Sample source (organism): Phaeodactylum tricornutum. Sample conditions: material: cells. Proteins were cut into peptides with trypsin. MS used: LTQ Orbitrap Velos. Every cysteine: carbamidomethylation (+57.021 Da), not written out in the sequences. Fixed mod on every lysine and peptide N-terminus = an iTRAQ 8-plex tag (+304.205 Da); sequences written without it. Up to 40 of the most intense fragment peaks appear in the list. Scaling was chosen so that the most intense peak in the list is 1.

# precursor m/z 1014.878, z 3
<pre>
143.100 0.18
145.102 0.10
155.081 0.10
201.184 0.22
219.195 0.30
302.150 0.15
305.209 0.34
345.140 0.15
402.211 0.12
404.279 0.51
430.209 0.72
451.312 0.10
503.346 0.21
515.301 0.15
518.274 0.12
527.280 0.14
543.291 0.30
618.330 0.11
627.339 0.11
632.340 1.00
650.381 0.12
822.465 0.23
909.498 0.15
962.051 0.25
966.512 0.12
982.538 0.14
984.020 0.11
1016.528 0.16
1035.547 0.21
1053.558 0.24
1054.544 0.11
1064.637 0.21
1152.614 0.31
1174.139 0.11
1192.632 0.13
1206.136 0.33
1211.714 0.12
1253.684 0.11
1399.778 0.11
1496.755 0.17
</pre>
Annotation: 632.340 = y6, 1064.637 = y7, 1211.714 = y8, 1399.778 = y10, 404.279 = b1, 503.346 = b2, 650.381 = b3, 822.465 = b5, 909.498 = b6, 966.512 = b7, 1053.558 = b8, 1152.614 = b9, 1253.684 = b10, 1496.755 = b13, 1206.136 = b18++, 1035.547 = b8-H2O, 155.081 = internal PG, 302.150 = internal PGF, 345.140 = internal TGAD, 430.209 = internal PGFQ, 543.291 = internal PGFQI, 305.209 = cleaved tag
Top candidate: VVM[+15.9949]TASGSVTGADFSTFKPGFQIA
Conf.: high, 99%
Chemical formula: C123[13C]14H216N32[15N]2O41S
Calculated monoisotopic mass: 3041.5993 Da
Intensity explained: 69%
Cleavages seen: 14 of 23
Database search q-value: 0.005
Taxon: Phaeodactylum tricornutum
Neutral mass: 3041.612 Da
Residues whose order the peaks leave open: T4-A5, G11-D13, S15-T16, P19-A24